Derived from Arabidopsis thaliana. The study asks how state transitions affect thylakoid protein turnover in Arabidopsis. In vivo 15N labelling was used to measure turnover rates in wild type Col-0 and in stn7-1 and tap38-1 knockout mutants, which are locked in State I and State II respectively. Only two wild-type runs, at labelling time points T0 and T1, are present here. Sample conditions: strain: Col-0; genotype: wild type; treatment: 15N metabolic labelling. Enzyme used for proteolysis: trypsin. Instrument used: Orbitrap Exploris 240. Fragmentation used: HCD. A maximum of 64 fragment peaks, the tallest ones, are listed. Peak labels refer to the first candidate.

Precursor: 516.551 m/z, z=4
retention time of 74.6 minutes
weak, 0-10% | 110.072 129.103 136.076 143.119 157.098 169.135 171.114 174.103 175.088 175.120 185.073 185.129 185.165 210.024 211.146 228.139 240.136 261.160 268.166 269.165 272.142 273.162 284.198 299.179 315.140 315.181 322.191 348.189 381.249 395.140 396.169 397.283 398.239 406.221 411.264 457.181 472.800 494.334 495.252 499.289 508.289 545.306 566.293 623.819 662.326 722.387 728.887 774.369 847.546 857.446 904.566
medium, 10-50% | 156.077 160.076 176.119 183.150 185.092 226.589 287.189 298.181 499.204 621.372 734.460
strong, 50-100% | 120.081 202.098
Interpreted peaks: 110.072 is imm(H), 120.081 is imm(F), 136.076 is y3+++, 143.119 is a2, 156.077 is y1, 171.114 is b2, 268.166 is int PLG, 269.165 is y2, 272.142 is y4++, 284.198 is b3, 381.249 is int IPLG, 397.283 is b4, 406.221 is y3, 494.334 is b5, 623.819 is y11++, 728.887 is y13++
Candidates, best first: {"VALLPIPLGTADFLVHHIH": 0.95}
Modified residues: none
Chemical formula: C99H155N25O23
Calculated mass: 2062.1728 Da
Cleavages seen: 10 of 18
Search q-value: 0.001
Specificity: one end was not made by the enzyme
Order taken from the database: V1-A2, P7-L8, G9-V15